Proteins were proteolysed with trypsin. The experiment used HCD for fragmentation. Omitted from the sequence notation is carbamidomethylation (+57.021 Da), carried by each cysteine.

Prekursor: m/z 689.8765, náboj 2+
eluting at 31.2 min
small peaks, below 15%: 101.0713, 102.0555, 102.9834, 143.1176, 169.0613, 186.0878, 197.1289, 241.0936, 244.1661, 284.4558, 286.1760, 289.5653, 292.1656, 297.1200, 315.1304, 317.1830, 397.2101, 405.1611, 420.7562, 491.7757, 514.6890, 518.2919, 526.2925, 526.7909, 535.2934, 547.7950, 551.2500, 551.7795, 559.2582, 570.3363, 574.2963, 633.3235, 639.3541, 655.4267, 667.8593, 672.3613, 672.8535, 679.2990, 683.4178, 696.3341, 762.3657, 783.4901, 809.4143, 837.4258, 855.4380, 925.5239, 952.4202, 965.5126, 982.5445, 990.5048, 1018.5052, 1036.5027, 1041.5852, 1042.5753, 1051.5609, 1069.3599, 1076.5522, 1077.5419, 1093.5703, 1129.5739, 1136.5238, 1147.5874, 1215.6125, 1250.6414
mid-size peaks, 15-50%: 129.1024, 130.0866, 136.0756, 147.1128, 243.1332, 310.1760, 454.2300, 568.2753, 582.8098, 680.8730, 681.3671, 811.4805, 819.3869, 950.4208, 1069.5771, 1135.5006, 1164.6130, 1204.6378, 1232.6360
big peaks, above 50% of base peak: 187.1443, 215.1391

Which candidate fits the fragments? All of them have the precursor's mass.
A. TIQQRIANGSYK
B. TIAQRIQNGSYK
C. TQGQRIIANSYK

It is B, TIAQRIQNGSYK.

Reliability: 99%
Fragment assignments: {"immonium Q": 101.07, "y(1)-H2O": 129.10, "y(1)-NH3": 130.09, "immonium Y": 136.08, "y(1)": 147.11, "a(2)": 187.14, "b(2)-H2O": 197.13, "b(2)": 215.14, "b(3)": 286.18, "y(2)-H2O": 292.17, "y(2)": 310.18, "y(3)": 397.21, "y(4)": 454.23, "b(9)^2": 491.78, "b(10)-H2O^2": 526.29, "b(10)-H2O^2 isotope": 526.79, "b(10)^2": 535.29, "y(5)-NH3": 551.25, "y(5)": 568.28, "b(5)": 570.34, "y(10)-NH3^2": 574.30, "y(10)^2": 582.81, "y(11)^2": 639.35, "a(6)": 655.43, "y(6)-NH3": 679.30, "prec-H2O^2": 680.87, "prec-NH3^2": 681.37, "b(6)": 683.42, "y(6)": 696.33, "y(7)": 809.41, "b(7)": 811.48, "b(8)": 925.52, "y(8)": 965.51, "b(9)": 982.54, "a(10)": 1041.59, "b(10)-H2O": 1051.56, "b(10)": 1069.58, "y(9)-NH3": 1076.55, "y(9)": 1093.57, "y(10)-NH3": 1147.59, "y(10)": 1164.61, "a(11)": 1204.64, "b(11)-NH3": 1215.61, "b(11)": 1232.64}